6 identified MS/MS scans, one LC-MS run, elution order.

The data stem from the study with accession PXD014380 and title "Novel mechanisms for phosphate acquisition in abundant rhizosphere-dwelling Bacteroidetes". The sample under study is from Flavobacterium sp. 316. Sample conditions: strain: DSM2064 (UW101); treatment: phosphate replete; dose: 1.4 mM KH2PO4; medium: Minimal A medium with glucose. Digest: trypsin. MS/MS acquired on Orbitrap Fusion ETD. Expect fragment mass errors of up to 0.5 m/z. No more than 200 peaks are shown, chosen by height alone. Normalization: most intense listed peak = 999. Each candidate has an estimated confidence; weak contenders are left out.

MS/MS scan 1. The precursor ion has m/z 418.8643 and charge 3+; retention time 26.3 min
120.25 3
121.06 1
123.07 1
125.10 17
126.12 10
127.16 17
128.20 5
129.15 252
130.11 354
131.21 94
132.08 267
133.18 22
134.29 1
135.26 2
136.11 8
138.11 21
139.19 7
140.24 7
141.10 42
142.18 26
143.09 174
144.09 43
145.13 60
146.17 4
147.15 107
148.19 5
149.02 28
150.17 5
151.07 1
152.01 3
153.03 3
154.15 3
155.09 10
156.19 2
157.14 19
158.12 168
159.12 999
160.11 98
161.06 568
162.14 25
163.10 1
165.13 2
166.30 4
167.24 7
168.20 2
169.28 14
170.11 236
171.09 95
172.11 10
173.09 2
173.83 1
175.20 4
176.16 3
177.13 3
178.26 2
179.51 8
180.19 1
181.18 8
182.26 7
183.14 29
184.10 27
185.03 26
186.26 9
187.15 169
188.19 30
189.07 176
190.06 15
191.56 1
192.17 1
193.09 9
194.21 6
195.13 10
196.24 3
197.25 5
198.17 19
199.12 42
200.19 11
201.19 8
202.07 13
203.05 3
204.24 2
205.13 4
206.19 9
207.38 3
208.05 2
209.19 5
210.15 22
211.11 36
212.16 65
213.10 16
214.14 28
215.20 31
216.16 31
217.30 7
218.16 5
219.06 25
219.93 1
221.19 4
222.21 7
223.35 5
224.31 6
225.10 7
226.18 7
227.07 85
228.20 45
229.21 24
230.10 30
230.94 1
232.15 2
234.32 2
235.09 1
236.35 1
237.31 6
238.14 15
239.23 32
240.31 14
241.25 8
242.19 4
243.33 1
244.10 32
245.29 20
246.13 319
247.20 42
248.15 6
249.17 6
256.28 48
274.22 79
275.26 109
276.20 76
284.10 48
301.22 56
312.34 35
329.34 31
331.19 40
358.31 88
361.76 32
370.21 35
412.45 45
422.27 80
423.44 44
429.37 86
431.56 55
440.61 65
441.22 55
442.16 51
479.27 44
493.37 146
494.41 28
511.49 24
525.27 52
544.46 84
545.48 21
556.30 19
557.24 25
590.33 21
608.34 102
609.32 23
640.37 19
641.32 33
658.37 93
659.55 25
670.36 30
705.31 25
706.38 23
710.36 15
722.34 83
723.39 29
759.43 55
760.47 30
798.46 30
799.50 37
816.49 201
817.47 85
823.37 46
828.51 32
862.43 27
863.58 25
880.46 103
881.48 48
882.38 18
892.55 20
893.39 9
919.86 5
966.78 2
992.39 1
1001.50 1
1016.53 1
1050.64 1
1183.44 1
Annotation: 147.15 -> y1 +K, 275.26 -> y2 +K, 422.27 -> y3 +M[+15.9949], 493.37 -> y4 +A, 608.34 -> y5 +D, 722.34 -> y6 +N, 361.76 -> y6++, 823.37 -> y7 +T, 880.46 -> y8 +G, 189.07 -> b2 +TS, 129.15 -> y1-H2O, 130.11 -> y1-NH3, 161.06 -> a2, 159.12 -> imm. W, 494.41 -> y4 isotope, 609.32 -> y5 isotope, 723.39 -> y6 isotope, 881.48 -> y8 isotope
Ranking:
#1 TSWGTNDAM[+15.9949]KK: 99%
Modifications: oxidation on M9; Theoretical neutral mass: 1253.5710 Da; Precursor mass error: +0.0 ppm; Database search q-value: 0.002; Order not shown by the fragments: T1-S2

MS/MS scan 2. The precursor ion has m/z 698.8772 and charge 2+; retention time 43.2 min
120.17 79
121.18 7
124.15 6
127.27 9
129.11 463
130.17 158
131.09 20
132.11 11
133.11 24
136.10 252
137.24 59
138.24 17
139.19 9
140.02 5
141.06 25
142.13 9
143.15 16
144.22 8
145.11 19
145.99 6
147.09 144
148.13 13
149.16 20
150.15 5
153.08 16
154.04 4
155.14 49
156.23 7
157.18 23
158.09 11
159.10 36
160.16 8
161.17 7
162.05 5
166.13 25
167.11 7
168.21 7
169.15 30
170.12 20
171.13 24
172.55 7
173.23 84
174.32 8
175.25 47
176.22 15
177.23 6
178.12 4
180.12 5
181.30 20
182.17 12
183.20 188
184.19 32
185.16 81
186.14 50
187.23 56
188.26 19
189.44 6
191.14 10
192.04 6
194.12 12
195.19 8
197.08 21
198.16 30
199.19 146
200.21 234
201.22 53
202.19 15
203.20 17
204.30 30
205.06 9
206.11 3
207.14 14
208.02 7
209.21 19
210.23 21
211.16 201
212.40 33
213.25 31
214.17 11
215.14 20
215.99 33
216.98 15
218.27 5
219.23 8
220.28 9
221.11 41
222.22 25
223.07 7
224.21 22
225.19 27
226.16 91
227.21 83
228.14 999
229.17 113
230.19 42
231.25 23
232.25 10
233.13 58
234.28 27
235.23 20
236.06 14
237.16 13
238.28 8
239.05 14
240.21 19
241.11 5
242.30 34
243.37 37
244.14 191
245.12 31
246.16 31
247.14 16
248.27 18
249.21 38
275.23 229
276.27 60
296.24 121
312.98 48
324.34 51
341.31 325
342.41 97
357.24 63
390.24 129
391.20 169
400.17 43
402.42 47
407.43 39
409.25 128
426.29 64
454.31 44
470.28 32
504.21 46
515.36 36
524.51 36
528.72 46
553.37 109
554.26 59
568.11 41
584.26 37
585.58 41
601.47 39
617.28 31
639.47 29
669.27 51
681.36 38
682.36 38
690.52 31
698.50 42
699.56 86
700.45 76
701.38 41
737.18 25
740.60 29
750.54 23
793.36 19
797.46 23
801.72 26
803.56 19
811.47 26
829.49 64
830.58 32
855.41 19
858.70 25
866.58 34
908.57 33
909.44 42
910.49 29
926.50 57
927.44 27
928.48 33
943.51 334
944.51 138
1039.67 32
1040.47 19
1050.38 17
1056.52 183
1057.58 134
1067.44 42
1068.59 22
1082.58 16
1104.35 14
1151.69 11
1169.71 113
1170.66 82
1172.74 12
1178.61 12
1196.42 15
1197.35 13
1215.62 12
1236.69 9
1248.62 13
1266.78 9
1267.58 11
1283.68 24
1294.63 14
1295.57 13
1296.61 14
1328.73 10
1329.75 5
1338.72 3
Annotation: 147.09 -> y1 +K, 275.23 -> y2 +K, 390.24 -> y3 +D, 553.37 -> y4 +Y, 829.49 -> y6 +EF, 943.51 -> y7 +N, 1056.52 -> y8 +I, 1169.71 -> y9 +L, 1283.68 -> y10 +N, 228.14 -> b2 +LN, 341.31 -> b3 +L, 454.31 -> b4 +I, 129.11 -> y1-H2O, 682.36 -> y5-H2O, 811.47 -> y6-H2O, 210.23 -> b2-H2O, 211.16 -> b2-NH3, 200.21 -> a2, 426.29 -> a4, 120.17 -> imm. F, 136.10 -> imm. Y, 830.58 -> y6 isotope, 944.51 -> y7 isotope, 1057.58 -> y8 isotope, 1170.66 -> y9 isotope
Ranking:
#1 LNLINEFYDKK: 99%
Modifications: none; Theoretical neutral mass: 1395.7398 Da; Precursor mass error: +0.0 ppm; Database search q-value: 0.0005; Protein: Putative secreted protein (NU08_4212, A0A444VTL4); Order not shown by the fragments: E6-F7

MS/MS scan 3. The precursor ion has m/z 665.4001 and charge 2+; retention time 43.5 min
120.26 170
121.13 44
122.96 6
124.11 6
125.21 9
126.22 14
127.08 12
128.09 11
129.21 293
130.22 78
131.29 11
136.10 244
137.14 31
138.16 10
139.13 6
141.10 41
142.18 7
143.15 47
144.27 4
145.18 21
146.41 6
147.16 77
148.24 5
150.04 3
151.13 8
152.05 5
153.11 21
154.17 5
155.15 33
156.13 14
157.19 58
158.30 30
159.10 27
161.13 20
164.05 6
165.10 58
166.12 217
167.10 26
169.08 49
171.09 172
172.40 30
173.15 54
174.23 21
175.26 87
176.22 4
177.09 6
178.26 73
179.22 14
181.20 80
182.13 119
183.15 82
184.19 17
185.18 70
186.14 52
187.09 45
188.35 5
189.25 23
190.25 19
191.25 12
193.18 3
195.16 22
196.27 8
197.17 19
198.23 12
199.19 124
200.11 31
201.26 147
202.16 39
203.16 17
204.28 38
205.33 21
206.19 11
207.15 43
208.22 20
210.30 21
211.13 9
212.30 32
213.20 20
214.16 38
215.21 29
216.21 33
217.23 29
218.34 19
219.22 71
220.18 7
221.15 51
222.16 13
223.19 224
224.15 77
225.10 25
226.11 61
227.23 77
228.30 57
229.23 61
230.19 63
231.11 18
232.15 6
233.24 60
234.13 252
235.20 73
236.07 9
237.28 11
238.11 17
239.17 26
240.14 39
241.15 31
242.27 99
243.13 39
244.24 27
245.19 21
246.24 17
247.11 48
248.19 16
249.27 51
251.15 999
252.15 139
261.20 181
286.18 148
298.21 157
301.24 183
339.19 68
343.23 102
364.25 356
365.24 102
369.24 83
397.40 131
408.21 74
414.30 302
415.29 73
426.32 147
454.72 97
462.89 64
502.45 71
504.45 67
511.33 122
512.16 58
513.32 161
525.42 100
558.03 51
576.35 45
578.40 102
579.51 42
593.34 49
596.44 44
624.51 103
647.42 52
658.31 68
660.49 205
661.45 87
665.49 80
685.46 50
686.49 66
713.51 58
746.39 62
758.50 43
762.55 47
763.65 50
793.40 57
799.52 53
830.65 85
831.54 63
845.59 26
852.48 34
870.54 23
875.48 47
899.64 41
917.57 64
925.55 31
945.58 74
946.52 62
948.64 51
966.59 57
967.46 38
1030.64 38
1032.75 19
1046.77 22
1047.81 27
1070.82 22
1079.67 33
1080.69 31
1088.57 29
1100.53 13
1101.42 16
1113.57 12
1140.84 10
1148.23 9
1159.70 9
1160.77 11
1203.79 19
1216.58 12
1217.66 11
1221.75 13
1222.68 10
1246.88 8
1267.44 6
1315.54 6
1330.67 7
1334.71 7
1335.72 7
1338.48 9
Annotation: 182.13 -> y1 +Y, 578.40 -> y5, 966.59 -> y8 +FIK, 1079.67 -> y9 +I, 251.15 -> b2 +LH, 364.25 -> b3 +I, 511.33 -> b4 +F, 624.51 -> b5 +I, 525.42 -> b9++, 948.64 -> y8-H2O, 233.24 -> b2-H2O, 234.13 -> b2-NH3, 223.19 -> a2, 596.44 -> a5, 120.26 -> imm. F, 136.10 -> imm. Y, 365.24 -> b3 isotope, 579.51 -> y5 isotope, 967.46 -> y8 isotope
Ranking:
#1 LHIFIKPTVVY: 98%
Modifications: none; Theoretical neutral mass: 1328.7856 Da; Precursor mass error: +0.0 ppm; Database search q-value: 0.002; Order not shown by the fragments: L1-H2, P7-V9

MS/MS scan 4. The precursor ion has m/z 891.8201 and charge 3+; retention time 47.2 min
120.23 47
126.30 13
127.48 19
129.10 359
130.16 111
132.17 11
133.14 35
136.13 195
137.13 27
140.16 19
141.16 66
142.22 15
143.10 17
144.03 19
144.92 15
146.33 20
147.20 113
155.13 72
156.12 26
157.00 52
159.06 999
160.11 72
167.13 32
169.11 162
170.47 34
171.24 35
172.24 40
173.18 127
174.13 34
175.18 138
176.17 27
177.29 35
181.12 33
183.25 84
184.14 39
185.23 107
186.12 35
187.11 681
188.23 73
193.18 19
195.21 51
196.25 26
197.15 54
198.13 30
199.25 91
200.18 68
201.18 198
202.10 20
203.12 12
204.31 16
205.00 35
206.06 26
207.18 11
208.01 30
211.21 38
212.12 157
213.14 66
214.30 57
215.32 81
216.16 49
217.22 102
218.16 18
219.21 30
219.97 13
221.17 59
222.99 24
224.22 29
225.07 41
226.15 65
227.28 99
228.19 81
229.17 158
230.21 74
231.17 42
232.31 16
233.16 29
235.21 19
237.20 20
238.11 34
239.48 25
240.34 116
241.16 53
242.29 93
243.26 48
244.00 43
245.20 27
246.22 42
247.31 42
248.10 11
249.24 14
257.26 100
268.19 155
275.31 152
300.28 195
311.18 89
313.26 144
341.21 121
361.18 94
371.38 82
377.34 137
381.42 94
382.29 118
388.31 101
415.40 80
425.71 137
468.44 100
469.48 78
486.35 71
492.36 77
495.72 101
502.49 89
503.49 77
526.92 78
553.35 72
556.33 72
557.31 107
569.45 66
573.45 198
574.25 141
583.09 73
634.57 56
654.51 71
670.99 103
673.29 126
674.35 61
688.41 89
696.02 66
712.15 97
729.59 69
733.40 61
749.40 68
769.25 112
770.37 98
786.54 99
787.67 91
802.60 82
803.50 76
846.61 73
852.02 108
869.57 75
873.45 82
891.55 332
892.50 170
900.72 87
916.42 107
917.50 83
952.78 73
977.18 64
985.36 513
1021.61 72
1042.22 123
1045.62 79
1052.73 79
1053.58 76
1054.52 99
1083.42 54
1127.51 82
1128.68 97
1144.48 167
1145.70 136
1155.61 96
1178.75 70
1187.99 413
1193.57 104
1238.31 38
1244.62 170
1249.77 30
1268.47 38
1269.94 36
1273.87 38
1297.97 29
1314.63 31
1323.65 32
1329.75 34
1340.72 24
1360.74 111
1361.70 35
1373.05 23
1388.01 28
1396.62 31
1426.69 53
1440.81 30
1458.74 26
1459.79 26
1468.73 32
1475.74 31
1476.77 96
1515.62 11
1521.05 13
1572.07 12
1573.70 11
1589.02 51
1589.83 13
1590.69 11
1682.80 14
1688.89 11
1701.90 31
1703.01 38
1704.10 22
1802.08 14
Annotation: 147.20 -> y1 +K, 275.31 -> y2 +K, 388.31 -> y3 +L, 502.49 -> y4 +N, 573.45 -> y5 +A, 802.60 -> y7 +ND, 1145.70 -> y10 +TEI, 1273.87 -> y11 +K, 1360.74 -> y12 +S, 1475.74 -> y13 +D, 1589.02 -> y14 +L, 985.36 -> y18++, 1144.48 -> y21++ +GFN, 1187.99 -> y22++ +S, 1244.62 -> y23++ +I, 187.11 -> b2 +SV, 300.28 -> b3 +I, 873.45 -> b9, 129.10 -> y1-H2O, 257.26 -> y2-H2O, 371.38 -> y3-NH3, 1128.68 -> y10-NH3, 169.11 -> b2-H2O, 159.06 -> a2, 688.41 -> y6 or b7-NH3, 1042.22 -> y19++ or b20-H2O++, 120.23 -> imm. F, 1361.70 -> y12 isotope, 1589.83 -> y14 isotope
Ranking:
#1 SVISGFNPAVLLDSKTEINDANLKK: 99%
Modifications: none; Theoretical neutral mass: 2672.4385 Da; Precursor mass error: -0.0 ppm; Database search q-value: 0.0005; Order not shown by the fragments: S1-V2, G5-N7, P8-A9, V10-L11, T16-I18, N19-D20

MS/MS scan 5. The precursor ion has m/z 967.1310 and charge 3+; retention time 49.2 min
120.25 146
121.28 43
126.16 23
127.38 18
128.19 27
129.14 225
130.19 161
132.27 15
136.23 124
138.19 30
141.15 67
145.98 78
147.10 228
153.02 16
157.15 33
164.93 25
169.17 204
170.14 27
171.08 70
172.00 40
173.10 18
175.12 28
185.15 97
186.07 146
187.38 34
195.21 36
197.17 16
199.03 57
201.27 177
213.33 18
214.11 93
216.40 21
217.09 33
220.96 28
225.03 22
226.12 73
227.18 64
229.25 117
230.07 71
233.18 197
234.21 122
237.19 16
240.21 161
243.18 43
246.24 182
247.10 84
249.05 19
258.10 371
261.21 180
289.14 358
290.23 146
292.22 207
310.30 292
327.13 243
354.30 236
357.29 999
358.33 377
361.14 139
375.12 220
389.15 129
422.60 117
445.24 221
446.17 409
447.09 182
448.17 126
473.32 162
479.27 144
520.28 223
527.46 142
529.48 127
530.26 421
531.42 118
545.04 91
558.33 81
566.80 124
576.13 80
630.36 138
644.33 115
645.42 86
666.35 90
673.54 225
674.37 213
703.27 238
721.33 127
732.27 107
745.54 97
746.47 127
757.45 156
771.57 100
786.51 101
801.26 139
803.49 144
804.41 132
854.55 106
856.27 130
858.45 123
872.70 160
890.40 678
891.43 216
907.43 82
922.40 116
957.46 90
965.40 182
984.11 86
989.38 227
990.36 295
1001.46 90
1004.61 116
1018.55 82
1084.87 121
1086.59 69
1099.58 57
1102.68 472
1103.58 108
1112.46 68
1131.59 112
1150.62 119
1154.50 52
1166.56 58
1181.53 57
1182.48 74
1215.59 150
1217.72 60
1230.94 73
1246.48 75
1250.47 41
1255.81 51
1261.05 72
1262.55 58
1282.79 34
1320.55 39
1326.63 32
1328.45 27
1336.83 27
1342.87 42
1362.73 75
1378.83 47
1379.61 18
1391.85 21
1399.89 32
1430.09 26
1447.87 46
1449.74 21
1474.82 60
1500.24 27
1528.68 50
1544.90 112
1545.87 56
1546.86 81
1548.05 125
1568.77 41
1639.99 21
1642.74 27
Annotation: 147.10 -> y1 +K, 310.30 -> y2 +Y, 473.32 -> y3 +Y, 530.26 -> y4 +G, 803.49 -> y7 +TGD, 890.40 -> y8 +S, 446.17 -> y8++, 989.38 -> y9 +V, 1102.68 -> y10 +L, 1215.59 -> y11 +I, 1362.73 -> y12 +F, 229.25 -> b2 +VE, 357.29 -> b3 +Q, 520.28 -> b4 +Y, 1099.58 -> b19++, 129.14 -> y1-H2O, 292.22 -> y2-H2O, 1150.62 -> b10-NH3, 120.25 -> imm. F, 136.23 -> imm. Y, 531.42 -> y4 isotope, 891.43 -> y8 isotope, 1103.58 -> y10 isotope
Ranking:
#1 VEQYPYNATTNQQFILVSTGDGYYK: 99%
Modifications: none; Theoretical neutral mass: 2898.3712 Da; Precursor mass error: -0.0 ppm; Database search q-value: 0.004; Order not shown by the fragments: V1-E2, P5-Q13, G20-D21

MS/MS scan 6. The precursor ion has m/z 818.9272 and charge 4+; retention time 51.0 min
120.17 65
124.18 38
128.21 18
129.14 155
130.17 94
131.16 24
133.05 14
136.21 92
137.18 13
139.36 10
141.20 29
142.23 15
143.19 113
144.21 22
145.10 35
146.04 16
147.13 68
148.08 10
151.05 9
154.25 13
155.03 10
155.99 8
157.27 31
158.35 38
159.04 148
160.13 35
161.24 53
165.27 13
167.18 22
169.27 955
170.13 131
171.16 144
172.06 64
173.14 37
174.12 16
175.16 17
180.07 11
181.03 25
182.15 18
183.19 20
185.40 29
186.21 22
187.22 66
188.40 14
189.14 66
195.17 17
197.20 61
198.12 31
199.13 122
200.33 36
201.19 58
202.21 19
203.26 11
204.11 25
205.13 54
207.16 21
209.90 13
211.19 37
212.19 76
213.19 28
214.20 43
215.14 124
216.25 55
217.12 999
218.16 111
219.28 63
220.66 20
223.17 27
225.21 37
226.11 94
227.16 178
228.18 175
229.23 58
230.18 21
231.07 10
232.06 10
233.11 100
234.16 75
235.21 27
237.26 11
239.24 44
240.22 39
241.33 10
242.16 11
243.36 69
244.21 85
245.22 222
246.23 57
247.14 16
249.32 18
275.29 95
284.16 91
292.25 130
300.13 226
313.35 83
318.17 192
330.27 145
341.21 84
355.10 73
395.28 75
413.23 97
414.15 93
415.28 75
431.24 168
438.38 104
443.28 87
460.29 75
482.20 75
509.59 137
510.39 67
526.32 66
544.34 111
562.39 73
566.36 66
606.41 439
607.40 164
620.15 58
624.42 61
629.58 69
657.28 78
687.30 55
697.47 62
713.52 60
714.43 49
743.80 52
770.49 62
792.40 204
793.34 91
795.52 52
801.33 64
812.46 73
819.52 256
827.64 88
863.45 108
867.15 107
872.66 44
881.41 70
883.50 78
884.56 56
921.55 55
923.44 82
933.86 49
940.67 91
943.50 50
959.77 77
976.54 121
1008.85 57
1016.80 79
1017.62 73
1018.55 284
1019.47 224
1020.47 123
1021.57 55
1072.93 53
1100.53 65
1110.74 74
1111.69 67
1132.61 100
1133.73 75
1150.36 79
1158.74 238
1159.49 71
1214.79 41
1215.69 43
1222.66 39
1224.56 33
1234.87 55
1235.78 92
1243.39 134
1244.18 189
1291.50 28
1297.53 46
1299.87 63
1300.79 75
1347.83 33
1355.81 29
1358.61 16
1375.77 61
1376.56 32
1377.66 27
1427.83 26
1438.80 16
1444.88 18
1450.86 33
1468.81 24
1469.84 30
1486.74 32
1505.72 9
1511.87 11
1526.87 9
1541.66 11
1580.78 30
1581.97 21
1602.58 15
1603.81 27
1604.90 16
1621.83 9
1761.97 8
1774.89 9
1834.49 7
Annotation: 147.13 -> y1 +K, 275.29 -> y2 +K, 438.38 -> y3 +Y, 606.41 -> y5 +PA, 792.40 -> y6 +W, 921.55 -> y7 +E, 1018.55 -> y8 +P, 1132.61 -> y9 +N, 1375.77 -> y11 +NE, 1214.79 -> y21++, 1243.39 -> y22++ +G, 1299.87 -> y23++ +L, 867.15 -> y23+++, 976.54 -> y26+++ +SEL, 245.22 -> b2 +IM, 562.39 -> b5 +TSE, 129.14 -> y1-H2O, 1486.74 -> y12-NH3, 227.16 -> b2-H2O, 544.34 -> b5-H2O, 770.49 -> b7-H2O, 217.12 -> a2, 318.17 -> a3, 940.67 -> b18-H2O++ or b9-H2O, 136.21 -> imm. Y, 159.04 -> imm. W, 607.40 -> y5 isotope, 793.34 -> y6 isotope, 1019.47 -> y8 isotope, 1133.73 -> y9 isotope
Ranking:
#1 IMTSELLGLGLIDKADVQNENPEWPAYKK: 99%
Modifications: none; Theoretical neutral mass: 3271.6799 Da; Precursor mass error: -0.1 ppm; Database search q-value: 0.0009; Order not shown by the fragments: I1-M2, S4-E5, L9-Q18, N19-E20, P25-A26